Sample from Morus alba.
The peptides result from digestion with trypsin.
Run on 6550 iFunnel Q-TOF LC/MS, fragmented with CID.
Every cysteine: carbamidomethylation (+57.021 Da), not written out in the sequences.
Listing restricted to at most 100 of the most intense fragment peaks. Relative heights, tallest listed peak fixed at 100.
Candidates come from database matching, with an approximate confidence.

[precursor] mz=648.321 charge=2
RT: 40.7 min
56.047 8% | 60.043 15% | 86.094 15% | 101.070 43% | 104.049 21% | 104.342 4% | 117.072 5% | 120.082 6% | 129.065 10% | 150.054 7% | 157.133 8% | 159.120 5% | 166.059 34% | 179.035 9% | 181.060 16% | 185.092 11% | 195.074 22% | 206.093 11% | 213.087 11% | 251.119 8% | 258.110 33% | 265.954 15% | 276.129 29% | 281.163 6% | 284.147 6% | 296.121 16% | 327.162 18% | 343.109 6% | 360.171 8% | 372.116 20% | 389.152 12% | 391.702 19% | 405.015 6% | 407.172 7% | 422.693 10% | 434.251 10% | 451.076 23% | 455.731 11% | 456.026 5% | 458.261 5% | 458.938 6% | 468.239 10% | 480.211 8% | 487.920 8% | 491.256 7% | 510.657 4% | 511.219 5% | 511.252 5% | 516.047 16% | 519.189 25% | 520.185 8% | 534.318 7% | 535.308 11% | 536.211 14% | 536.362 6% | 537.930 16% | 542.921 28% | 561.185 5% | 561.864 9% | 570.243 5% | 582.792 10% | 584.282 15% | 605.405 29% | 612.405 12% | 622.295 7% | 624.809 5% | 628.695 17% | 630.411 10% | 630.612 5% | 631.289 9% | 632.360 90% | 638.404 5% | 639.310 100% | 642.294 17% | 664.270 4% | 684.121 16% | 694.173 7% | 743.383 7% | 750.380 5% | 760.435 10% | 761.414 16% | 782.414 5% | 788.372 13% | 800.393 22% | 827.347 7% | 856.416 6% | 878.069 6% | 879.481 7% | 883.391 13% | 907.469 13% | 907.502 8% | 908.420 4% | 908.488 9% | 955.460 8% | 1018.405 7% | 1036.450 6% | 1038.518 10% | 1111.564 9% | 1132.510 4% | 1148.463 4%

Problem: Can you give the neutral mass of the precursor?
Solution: The m/z less the proton mass (1.00728), all multiplied by 2, is 1294.627 Da.

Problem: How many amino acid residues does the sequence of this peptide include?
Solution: The peptide is 11 residues long.

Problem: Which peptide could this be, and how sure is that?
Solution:
1) QEMFQPTSSIK - 0.99

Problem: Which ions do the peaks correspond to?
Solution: 535.308 y5 | 632.360 y6 | 760.435 y7 | 907.502 y8 | 1038.518 y9 | 584.282 y10++ | 258.110 b2 | 389.152 b3 | 536.211 b4 | 664.270 b5 | 1036.450 b9 | 743.383 y7-NH3 | 511.252 y9-NH3++ | 372.116 b3-NH3 | 519.189 b4-NH3 | 1132.510 b10-NH3 | 101.070 a1 | 639.310 parent-H2O++ | 407.172 internal MFQ | 60.043 imm S | 86.094 imm L/I | 120.082 imm F

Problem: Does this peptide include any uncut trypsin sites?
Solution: None were missed.

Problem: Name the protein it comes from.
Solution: Cysteine synthase (L484_012393, W9QLN4, Morus notabilis), residues 87 to 97.

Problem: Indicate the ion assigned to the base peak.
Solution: Identity of m/z 639.310: parent-H2O++ - the whole peptide after loss of water.

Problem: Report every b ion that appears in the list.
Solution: b2, b3, b4, b5 and b9.